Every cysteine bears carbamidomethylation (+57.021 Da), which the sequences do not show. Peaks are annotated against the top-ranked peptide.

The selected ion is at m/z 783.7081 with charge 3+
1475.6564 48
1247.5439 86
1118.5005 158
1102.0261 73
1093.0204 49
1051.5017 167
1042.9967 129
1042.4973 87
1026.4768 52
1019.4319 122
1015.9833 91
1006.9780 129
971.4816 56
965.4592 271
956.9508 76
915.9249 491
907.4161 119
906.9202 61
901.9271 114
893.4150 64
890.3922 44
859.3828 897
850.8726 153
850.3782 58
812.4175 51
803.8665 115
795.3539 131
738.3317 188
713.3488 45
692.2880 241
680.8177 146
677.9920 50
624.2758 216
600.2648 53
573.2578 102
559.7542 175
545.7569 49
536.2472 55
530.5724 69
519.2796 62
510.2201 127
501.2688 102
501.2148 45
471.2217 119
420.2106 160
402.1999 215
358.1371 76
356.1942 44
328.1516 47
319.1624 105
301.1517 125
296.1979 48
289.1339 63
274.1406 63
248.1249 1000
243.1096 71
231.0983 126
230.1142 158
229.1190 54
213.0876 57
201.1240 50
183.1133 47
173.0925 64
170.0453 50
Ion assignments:
248.1249,y2
859.3828,b14++
915.9249,b15++
965.4592,b16++
692.2880,b5
624.2758,b10++
402.1999,y4-H2O
738.3317,b12++
559.7542,b9++
1051.5017,b18++
420.2106,y4
1118.5005,b9
230.1142,y2-H2O
850.8726,b14-NH3++
680.8177,b11++
795.3539,b13++
1006.9780,b17-H2O++
1042.9967,b18-NH3++
510.2201,b8++
231.0983,y2-NH3
301.1517,y3-H2O
1019.4319,b8
471.2217,internal-LDNQ
907.4161,b15-NH3++
319.1624,y3
501.2688,y5-H2O
1015.9833,b17++
1042.4973,b18-H2O++
1247.5439,b10
358.1371,internal-DNQ
956.9508,b16-NH3++
1102.0261,b19++
243.1096,internal-NQ
173.0925,internal-TA
274.1406,internal-TAT
289.1339,b2
519.2796,y5
906.9202,b15-H2O++
850.3782,b14-H2O++
213.0876,internal-DP
971.4816,y9-H2O
229.1190,internal-EV
201.1240,internal-VT
1093.0204,b19-H2O++
1475.6564,b12
183.1133,internal-VT-H2O
328.1516,internal-PTE
501.2148,b8-H2O++
890.3922,b7
356.1942,internal-NQI
What it could be:
#1 CKKCDPTEVELDNQIVTATQ - 99%
Monoisotopic mass: 2348.0988 Da
Error: +1.6 ppm
Explained intensity: 89%
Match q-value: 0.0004
Source protein: Immunoglobulin J chain (JCHAIN, P01591)
Protein's organism: Homo sapiens
Termini: one end was not made by the enzyme
Residues whose order the peaks leave open: C1-K2, K3-D5, P6-T7

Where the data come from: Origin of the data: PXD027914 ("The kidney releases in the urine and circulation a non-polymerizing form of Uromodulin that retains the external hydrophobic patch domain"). Organism(s): Homo sapiens. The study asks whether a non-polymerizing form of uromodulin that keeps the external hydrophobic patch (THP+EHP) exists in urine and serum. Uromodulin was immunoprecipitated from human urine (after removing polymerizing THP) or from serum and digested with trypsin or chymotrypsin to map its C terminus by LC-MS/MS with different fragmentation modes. Sample conditions: method: Orbitrap Fusion Lumos, chymotrypsin digest, EThcD. The digestion used chymotrypsin. Fragmented by HCD.